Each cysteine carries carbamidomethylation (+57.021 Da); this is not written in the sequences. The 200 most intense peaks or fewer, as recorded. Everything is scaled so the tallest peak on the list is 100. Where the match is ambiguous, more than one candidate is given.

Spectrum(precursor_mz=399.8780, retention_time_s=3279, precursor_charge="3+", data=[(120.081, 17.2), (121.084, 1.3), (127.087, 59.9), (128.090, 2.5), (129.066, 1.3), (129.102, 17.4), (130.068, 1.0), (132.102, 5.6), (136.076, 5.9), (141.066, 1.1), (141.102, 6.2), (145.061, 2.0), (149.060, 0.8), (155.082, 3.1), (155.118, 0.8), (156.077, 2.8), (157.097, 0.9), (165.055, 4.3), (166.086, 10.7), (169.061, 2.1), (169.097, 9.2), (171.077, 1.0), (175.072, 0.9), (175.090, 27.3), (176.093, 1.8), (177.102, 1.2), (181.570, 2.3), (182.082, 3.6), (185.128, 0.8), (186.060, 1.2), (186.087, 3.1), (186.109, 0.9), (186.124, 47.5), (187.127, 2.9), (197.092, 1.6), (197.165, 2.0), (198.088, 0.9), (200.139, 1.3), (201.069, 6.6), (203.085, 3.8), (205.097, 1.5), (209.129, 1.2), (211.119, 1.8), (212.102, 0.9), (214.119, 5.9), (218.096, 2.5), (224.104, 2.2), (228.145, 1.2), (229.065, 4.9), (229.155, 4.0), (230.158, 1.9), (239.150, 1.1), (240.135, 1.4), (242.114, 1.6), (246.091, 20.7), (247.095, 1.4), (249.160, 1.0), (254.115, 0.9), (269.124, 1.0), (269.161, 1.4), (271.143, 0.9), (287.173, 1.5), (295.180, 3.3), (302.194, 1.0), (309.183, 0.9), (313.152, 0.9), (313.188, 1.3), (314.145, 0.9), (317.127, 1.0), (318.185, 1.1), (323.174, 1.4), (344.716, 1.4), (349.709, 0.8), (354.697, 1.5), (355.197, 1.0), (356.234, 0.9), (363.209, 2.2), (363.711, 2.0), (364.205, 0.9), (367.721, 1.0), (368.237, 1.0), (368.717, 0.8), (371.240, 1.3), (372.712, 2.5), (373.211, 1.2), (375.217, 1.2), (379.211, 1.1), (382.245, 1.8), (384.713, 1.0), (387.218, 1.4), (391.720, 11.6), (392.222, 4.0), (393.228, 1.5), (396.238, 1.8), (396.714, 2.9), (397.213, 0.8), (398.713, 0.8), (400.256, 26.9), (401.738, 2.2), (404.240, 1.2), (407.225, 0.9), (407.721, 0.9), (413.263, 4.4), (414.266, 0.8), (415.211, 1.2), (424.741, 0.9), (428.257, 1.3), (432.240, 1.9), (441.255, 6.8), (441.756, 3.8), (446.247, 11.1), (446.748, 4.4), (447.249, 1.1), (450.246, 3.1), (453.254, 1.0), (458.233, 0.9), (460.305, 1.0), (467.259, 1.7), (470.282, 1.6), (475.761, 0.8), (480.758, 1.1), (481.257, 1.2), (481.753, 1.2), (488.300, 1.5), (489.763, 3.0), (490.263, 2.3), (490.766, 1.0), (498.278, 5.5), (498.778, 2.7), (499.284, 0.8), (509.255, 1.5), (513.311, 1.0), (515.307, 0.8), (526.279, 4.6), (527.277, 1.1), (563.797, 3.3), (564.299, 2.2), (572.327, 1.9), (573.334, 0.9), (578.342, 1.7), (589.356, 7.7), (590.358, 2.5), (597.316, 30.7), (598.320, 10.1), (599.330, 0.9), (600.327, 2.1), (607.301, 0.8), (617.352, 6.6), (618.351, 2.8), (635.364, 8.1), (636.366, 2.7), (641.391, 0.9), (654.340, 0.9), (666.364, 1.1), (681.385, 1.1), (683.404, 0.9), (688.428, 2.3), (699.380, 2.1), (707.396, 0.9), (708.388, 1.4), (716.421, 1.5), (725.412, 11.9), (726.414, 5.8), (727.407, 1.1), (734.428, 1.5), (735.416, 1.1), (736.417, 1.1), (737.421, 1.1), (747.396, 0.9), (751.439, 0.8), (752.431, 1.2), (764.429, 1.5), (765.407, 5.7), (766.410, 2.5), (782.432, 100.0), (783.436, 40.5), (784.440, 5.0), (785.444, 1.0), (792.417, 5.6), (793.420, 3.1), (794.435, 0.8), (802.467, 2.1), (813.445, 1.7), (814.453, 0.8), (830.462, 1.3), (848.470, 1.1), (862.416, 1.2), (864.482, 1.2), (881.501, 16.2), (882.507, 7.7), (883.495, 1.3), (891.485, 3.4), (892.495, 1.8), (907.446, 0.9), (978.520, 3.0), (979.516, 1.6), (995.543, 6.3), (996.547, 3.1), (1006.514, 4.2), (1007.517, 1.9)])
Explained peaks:
y(1): 166.086
y(2): 313.152
y(4): 526.279
y(5): 597.316
y(6): 725.412
y(6)^2: 363.209
y(7): 782.432
y(7)^2: 391.720
y(8): 881.501
y(8)^2: 441.255
y(9): 995.543
y(9)^2: 498.278
y(10)^2: 563.797
b(2): 203.085
b(3): 317.127
y(4)-17: 509.255
y(6)-17: 708.388
y(6)-17^2: 354.697
y(7)-17: 765.407
y(8)-17: 864.482
y(9)-17: 978.520
y(9)-17^2: 489.763
b(7)-18: 654.340
a(2): 175.090
int(VG-28): 129.102
int(VG): 157.097
int(GF-28): 177.102
int(GK): 186.124
int(KA): 200.139
int(GF): 205.097
int(NV): 214.119
int(MN-28): 218.096
int(AR): 228.145
int(MN): 246.091
int(NVG): 271.143
int(GKAR): 413.263
Imm-F: 120.081
Imm-F M+1: 121.084
a(2) M+1: 176.093
int(GK) M+1: 187.127
int(MN) M+1: 247.095
y(6)-17^2 M+1: 355.197
y(6)^2 M+1: 363.711
y(7)^2 M+1: 392.222
int(GKAR) M+1: 414.266
y(8)^2 M+1: 441.756
y(9)-17^2 M+1: 490.263
y(9)-17^2 M+2: 490.766
y(9)^2 M+1: 498.778
y(9)^2 M+2: 499.284
y(4) M+1: 527.277
y(10)^2 M+1: 564.299
y(5) M+1: 598.320
y(6) M+1: 726.414
y(7)-17 M+1: 766.410
y(7) M+1: 783.436
y(7) M+2: 784.440
y(7) M+3: 785.444
y(8) M+1: 882.507
y(9)-17 M+1: 979.516
y(9) M+1: 996.547
Sequence: AMNVGKARGFF [near certain, 99%]
Chemical formula: C54H84N16O13S
Calculated mass: 1196.6124 Da
Mass error: -0.2 ppm
Cleavages seen: 9 of 10
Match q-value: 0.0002
Source protein: Pyruvate kinase PKM (PKM, P14618)
Residues: 493-503
Order not fixed by the main ion series: R8-G9

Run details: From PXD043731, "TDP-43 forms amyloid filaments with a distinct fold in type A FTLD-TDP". The sample analysed here came from Homo sapiens. Cleavage enzyme: chymotrypsin. Instrument = Orbitrap Eclipse; fragmentation = HCD.